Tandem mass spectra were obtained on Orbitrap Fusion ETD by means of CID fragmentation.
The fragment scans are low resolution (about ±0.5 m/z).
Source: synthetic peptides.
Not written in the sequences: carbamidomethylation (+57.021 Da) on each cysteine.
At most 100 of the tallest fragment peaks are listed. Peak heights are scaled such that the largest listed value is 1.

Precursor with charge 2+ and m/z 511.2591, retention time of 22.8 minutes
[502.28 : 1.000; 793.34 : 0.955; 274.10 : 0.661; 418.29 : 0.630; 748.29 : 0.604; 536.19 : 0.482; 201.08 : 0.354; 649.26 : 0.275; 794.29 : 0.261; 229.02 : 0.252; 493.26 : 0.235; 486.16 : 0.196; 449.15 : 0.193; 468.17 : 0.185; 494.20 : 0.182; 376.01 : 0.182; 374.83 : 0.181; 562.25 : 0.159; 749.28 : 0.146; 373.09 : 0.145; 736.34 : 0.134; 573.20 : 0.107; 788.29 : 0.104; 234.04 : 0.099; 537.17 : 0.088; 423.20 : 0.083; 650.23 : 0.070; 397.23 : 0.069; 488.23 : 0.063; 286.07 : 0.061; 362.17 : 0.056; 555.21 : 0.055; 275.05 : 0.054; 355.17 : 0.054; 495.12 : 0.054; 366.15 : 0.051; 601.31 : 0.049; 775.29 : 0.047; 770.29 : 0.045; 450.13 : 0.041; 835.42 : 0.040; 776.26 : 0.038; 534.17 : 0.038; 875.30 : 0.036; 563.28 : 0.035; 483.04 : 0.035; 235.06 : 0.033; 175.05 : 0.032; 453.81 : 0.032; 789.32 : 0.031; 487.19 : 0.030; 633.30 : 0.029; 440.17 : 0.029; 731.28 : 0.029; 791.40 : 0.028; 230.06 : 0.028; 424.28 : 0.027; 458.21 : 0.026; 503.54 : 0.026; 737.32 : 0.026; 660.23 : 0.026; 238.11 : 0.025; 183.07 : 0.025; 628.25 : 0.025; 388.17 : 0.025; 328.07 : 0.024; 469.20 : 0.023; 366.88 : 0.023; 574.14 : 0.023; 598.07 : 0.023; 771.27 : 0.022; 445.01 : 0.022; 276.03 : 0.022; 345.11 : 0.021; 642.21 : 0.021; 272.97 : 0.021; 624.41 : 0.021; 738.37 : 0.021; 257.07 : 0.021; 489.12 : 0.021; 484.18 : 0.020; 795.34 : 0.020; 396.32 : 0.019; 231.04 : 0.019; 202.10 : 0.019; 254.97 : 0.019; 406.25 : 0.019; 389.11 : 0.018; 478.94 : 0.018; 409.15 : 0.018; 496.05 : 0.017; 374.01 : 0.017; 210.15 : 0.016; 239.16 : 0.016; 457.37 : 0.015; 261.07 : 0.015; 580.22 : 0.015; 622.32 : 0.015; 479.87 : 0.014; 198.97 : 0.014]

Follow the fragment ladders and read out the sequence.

The precursor ion (m/z 511.2591, charge 2+) has a neutral mass of 1020.504 Da.

y ions, from the C-terminus, starting at water plus a proton (19.018):
y2 234.04: +215.02 = maybe K/Q + S, or N + T; order not shown
y3 362.17: +128.13 = K/Q
y4 449.15: +86.98 = S
y5 536.19: +87.04 = S
y6 649.26: +113.07 = L/I
y7 736.34: +87.08 = S
y8 793.34: +57.00 = G
End of the y ladder to MH+: 228.17 = maybe D + L/I, or E + V, or M + P, or N + N; order not shown

b fragments, read from the N-terminus, starting with one proton (1.007):
b2 229.02: +228.01 = maybe D + L/I, or E + V, or M + P, or N + N; order not shown
b3 286.07: +57.05 = G
b4 373.09: +87.02 = S
b5 486.16: +113.07 = L/I
b6 573.20: +87.04 = S
b7 660.23: +87.03 = S
b8 788.29: +128.06 = K/Q
b9 875.30: +87.01 = S
Subtract the last b ion from the whole peptide (MH+, less water): 128.20 = K/Q

Reading, N- to C-terminus: <228.01>GSLSS(K/Q)S(K/Q) (unresolved stretches are given as masses). Leu and Ile weigh the same, so both are written L.

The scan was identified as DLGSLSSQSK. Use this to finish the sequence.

DL accounts for the 228.01 gap (calc. 228.111).
The whole peptide comes to 1020.509 Da, against 1020.504 measured.

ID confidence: near certain
Peak annotations: [(502.28, "precursor-H2O 2+"), (793.34, "y8"), (536.19, "y5"), (201.08, "a2"), (649.26, "y6"), (794.29, "y8 isotope"), (229.02, "b2"), (486.16, "b5"), (449.15, "y4"), (468.17, "b5-H2O"), (373.09, "b4"), (736.34, "y7"), (573.20, "b6"), (788.29, "b8"), (234.04, "y2"), (537.17, "y5 isotope"), (650.23, "y6 isotope"), (286.07, "b3"), (362.17, "y3"), (555.21, "b6-H2O"), (355.17, "b4-H2O"), (775.29, "y8-H2O"), (770.29, "b8-H2O"), (450.13, "y4 isotope"), (875.30, "b9"), (789.32, "b8 isotope"), (487.19, "b5 isotope"), (458.21, "a5"), (737.32, "y7 isotope"), (660.23, "b7"), (469.20, "b5-H2O isotope"), (574.14, "b6 isotope"), (642.21, "b7-H2O"), (374.01, "b4 isotope")]